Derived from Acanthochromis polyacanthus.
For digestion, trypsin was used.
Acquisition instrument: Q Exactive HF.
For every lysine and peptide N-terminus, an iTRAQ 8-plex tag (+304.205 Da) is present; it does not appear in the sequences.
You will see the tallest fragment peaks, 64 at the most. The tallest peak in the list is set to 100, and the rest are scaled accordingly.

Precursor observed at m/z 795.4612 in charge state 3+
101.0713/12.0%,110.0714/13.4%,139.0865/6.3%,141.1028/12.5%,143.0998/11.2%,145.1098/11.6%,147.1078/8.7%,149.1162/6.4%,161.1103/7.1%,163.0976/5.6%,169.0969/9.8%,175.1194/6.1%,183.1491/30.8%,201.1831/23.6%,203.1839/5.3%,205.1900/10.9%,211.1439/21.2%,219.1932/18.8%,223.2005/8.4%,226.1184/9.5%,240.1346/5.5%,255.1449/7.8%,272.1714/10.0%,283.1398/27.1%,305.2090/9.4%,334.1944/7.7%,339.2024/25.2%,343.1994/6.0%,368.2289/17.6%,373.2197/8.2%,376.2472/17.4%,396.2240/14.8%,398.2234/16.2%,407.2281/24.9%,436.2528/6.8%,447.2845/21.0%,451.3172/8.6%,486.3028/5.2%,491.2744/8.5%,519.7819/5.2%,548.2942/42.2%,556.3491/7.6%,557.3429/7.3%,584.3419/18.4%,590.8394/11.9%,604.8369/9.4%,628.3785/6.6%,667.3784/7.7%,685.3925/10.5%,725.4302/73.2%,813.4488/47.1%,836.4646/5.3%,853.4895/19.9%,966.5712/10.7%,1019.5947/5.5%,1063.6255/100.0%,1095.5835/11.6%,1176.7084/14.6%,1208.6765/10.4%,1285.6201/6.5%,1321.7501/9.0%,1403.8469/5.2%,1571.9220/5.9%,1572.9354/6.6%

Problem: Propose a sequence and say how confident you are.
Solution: AAHTQPAGGILPIQPAALTPR
Conf.: near certain, 99%

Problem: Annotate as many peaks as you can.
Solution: 1063.6255 -> y10, 725.4302 -> y7, 813.4488 -> b5, 548.2942 -> b9++, 183.1491 -> int(LP-CO), 283.1398 -> int(PAGG), 339.2024 -> int(PIQ), 407.2281 -> b5++, 211.1439 -> int(LP), 447.2845 -> b2, 853.4895 -> y8, 584.3419 -> b3, 376.2472 -> b1, 398.2234 -> b5-H2O++, 396.2240 -> int(PAGGI), 1176.7084 -> y11, 110.0714 -> Imm-H, 141.1028 -> int(PA-CO), 101.0713 -> Imm-Q, 1095.5835 -> b9, 966.5712 -> y9, 685.3925 -> b4, 1208.6765 -> b10, 272.1714 -> y2, 169.0969 -> int(PA), 226.1184 -> int(QP), 604.8369 -> b10++, 1321.7501 -> b11, 491.2744 -> b7++, 373.2197 -> y3, 255.1449 -> y2-NH3, 667.3784 -> b4-H2O, 334.1944 -> b4-H2O++, 556.3491 -> a3, 557.3429 -> y5, 436.2528 -> int(PIQP), 628.3785 -> y6, 1572.9354 -> y16 13C, 175.1194 -> y1, 343.1994 -> b4++, 1571.9220 -> y16, 240.1346 -> int(PAA), 836.4646 -> y8-NH3, 486.3028 -> y4, 1403.8469 -> y14, 519.7819 -> b8++

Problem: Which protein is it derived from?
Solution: non-specific serine/threonine protein kinase (A0A3Q1H2W1), residues 373 to 393.

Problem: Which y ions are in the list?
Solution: y1, y2, y3, y4, y5, y6, y7, y8, y9, y10, y11, y14 and y16.